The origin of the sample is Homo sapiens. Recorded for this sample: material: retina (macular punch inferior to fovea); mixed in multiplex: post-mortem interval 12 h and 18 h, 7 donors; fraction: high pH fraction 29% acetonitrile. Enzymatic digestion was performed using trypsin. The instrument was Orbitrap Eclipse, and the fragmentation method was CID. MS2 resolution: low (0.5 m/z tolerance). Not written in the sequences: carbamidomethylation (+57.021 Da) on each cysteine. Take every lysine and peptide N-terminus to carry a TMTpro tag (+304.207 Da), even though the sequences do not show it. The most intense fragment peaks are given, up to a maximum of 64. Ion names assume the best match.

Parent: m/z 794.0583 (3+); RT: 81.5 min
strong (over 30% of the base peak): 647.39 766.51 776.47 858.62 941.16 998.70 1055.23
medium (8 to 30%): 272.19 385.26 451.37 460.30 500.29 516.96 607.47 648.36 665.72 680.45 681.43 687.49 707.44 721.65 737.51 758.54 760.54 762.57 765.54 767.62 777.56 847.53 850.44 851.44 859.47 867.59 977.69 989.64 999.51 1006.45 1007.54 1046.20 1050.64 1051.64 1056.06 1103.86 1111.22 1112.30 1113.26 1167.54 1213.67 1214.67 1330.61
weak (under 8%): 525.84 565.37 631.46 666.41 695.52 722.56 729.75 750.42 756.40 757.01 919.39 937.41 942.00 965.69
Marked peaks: y2+ +PR 272.19, y3+ +L 385.26, y4+ +D 500.29, y5+ +F 647.39, y6+ +I 760.54, y7+ +S 847.53, y8+ +C 1007.54, y9+ +C 1167.54, y10+ +Y 1330.61, y10++ 665.72, b5+ 737.51, b6+ +I 850.44, b7+ +S 937.41, b8+ +L 1050.64, b8++ 525.84, b9+ +Y 1213.67, b9++ 607.47, b10++ +C 687.49, b13++ +CSI 867.59, b14++ +F 941.16, b15++ +D 998.70, b16++ +L 1055.23, b17++ +P 1103.86, y12-H2O++ 757.01, b7-H2O+ 919.39, b11-H2O++ 758.54, b13-H2O++ 858.62, b16-H2O++ 1046.20, a2+ 451.37, y5+ 13C 648.36, b6+ 13C 851.44, b8+ 13C 1051.64, b9+ 13C 1214.67
Sequences that fit:
1. SSSGNISLYCCSIFDLPR, 0.99
Precursor error: +0.3 ppm
Bond coverage: 13 of 17
Protein: Thiopurine S-methyltransferase (TPMT, P51580)
Location: 123-140
Species: Homo sapiens
Measured neutral mass: 2379.153 Da